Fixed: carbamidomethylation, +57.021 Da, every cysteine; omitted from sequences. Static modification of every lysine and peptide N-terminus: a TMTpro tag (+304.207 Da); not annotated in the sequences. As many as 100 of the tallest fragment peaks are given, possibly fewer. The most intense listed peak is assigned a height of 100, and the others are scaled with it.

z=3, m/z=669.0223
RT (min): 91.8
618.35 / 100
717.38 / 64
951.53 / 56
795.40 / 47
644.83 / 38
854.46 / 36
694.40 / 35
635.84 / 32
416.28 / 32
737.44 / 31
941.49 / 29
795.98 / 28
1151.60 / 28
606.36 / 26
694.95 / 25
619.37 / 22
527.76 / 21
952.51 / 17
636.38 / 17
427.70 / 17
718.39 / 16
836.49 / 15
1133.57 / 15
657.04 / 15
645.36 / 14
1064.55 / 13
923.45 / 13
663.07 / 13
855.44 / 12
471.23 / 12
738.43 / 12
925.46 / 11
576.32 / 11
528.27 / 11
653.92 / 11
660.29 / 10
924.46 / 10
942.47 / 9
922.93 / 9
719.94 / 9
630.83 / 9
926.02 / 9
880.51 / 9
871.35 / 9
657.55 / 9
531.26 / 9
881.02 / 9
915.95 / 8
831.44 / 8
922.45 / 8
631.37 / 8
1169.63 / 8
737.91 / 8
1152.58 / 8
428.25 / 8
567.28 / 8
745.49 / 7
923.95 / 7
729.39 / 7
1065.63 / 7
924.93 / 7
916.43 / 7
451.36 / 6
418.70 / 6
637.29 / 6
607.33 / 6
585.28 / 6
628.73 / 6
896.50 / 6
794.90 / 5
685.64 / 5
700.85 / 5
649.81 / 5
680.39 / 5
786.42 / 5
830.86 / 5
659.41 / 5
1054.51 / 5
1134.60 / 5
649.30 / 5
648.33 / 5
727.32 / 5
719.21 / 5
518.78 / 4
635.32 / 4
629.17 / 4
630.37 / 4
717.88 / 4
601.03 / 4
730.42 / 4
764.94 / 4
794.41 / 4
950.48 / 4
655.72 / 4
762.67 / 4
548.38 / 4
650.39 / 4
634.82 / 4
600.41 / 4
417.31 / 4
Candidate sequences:
1. LGMMVDLSHVSDAVAR (99%)
Modified residues: only the fixed ones
Chemical formula: C79[13C]7H146N22[15N]2O26S2
Error: -0.3 ppm
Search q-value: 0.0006
Protein match: Dipeptidase (EGK_12917, A0A8J8XBJ6)
Taxon: Macaca mulatta
Identified fragments: y4 at 416.28; y4 isotope at 417.31; y8 2+ at 427.70; y9 2+ at 471.23; y10 2+ at 527.76; y5 at 531.26; b8 2+ or y11-H2O 2+ at 576.32; y11 2+ at 585.28; b3 at 606.36; b3 isotope at 607.33; y6 at 618.35; y6 isotope at 619.37; y12 2+ at 634.82; b9-H2O 2+ at 635.84; b9 2+ at 644.83; parent-H2O 3+ at 663.07; b10 2+ at 694.40; y7 at 717.38; b4 at 737.44; b11 2+ at 737.91; y15 2+ at 794.41; b12 2+ at 795.40; b5 at 836.49; y8 at 854.46; y8 isotope at 855.44; b14 2+ at 880.51; b15 2+ at 915.95; y9-H2O or a6 at 923.45; y9 at 941.49; y9 isotope at 942.47; b6 at 951.53; b6 isotope at 952.51; y10 at 1054.51; b7 at 1064.55; b7 isotope at 1065.63; b8-H2O at 1133.57; b8-H2O isotope at 1134.60; b8 at 1151.60; y11 at 1169.63

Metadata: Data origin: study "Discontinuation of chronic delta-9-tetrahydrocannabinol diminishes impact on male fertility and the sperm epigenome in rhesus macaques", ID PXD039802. Sample from Macaca mulatta. Sample details: run type: fraction series; material: seminal fluid; mixed conditions: pre-THC, moderate THC, heavy THC and post-discontinuation samples plus pooled reference. Digestion: trypsin. Analysis was carried out on Orbitrap Fusion. Expect fragment mass errors of up to 0.5 m/z.